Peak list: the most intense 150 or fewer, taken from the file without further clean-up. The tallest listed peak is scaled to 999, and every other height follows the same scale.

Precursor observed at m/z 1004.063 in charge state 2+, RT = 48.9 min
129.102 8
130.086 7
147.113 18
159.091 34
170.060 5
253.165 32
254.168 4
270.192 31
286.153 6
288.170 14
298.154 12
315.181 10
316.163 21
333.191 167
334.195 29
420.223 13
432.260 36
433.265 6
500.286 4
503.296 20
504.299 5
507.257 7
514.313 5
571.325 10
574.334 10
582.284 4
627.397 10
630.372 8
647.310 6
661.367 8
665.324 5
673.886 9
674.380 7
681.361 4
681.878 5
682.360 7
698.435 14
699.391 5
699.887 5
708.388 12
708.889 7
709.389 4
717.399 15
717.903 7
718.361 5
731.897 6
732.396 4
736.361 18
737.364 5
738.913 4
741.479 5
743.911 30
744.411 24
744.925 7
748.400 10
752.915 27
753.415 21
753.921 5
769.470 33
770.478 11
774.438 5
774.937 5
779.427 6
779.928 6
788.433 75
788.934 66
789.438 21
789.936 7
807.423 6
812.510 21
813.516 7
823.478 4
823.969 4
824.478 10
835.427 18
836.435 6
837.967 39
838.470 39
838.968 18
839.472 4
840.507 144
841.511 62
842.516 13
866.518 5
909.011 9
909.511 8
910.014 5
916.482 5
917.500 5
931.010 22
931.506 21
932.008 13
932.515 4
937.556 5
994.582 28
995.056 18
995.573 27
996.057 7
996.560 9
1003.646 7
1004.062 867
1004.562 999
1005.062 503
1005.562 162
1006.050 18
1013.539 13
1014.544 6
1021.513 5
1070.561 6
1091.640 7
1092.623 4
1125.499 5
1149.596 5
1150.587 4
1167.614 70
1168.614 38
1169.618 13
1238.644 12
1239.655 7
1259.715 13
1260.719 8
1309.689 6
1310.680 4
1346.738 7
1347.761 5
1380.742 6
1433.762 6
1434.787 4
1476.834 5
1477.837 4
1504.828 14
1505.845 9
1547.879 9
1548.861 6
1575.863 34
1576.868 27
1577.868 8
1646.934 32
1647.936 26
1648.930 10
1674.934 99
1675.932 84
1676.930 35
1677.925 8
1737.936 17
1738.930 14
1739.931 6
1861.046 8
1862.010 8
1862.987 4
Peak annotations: 147.113 y1 +K, 333.191 y2 +W, 432.260 y3 +V, 503.296 y4 +A, 574.334 y5 +A, 661.367 y6 +S, 748.400 y7 +S, 916.482 y9 +PA, 1013.539 y10 +P, 1070.561 y11 +G, 1167.614 y12 +P, 1238.644 y13 +A, 1309.689 y14 +A, 1737.936 y18, 270.192 b2 +LR, 514.313 b4 +PF, 627.397 b5 +L, 698.435 b6 +A, 769.470 b7 +A, 840.507 b8 +A, 937.556 b9 +P, 994.582 b10 +G, 1091.640 b11 +P, 1259.715 b13 +PA, 630.372 b13(2+), 673.886 b14(2+) +S, 717.399 b15(2+) +S, 1504.828 b16 +A, 752.915 b16(2+), 1575.863 b17 +A, 788.433 b17(2+), 1674.934 b18 +V, 837.967 b18(2+), 931.010 b19(2+) +W, 129.102 y1-H2O, 130.086 y1-NH3, 315.181 y2-H2O, 316.163 y2-NH3, 1149.596 y12-H2O, 682.360 y15-NH3(2+), 253.165 b2-NH3, 823.478 b8-NH3, 708.388 b15-H2O(2+), 743.911 b16-H2O(2+), 779.427 b17-H2O(2+), 741.479 a7, 812.510 a8, 1476.834 a16, 1646.934 a18, 995.056 p-H2O(2+), 1004.062 p(2+), 286.153 internal VW, 420.223 internal PGPPA, 500.286 internal PFLAA, 507.257 internal PGPPAS, 571.325 internal PFLAAA, 159.091 immonium W, 254.168 b2-NH3 13C, 334.195 y2 13C, 433.265 y3 13C, 504.299 y4 13C, 708.889 b15-H2O(2+) 13C, 709.389 b15-H2O(2+) 13C2, 717.903 b15(2+) 13C, 744.411 b16-H2O(2+) 13C, 753.415 b16(2+) 13C, 753.921 b16(2+) 13C2, 770.478 b7 13C, 779.928 b17-H2O(2+) 13C, 788.934 b17(2+) 13C, 789.438 b17(2+) 13C2, 789.936 b17(2+) 13C3, 813.516 a8 13C, 838.470 b18(2+) 13C, 838.968 b18(2+) 13C2, 839.472 b18(2+) 13C3, 841.511 b8 13C, 842.516 b8 13C2, 931.506 b19(2+) 13C, 932.008 b19(2+) 13C2, 932.515 b19(2+) 13C3, 1004.562 p(2+) 13C, 1005.062 p(2+) 13C2, 1005.562 p(2+) 13C3, 1014.544 y10 13C, 1168.614 y12 13C, 1169.618 y12 13C2, 1239.655 y13 13C, 1260.719 b13 13C, 1477.837 a16 13C, 1576.868 b17 13C, 1577.868 b17 13C2, 1647.936 a18 13C, 1648.930 a18 13C2, 1675.932 b18 13C, 1676.930 b18 13C2, 1677.925 b18 13C3, 1738.930 y18 13C, 1739.931 y18 13C2
Shortlist:
1. LRPFLAAAPGPPASSAAVWK (99%)
Mods: none
Molecular formula: C95H147N25O23
Calculated mass: 2006.1102 Da
Matched intensity: 93%
Bond coverage: 16 of 19
Protein: Zinc finger protein 414 (ZNF414, Q96IQ9)
Location: 269-288

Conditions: Organism of origin: Homo sapiens. Protein digestion was performed with trypsin. The method of fragmentation was HCD.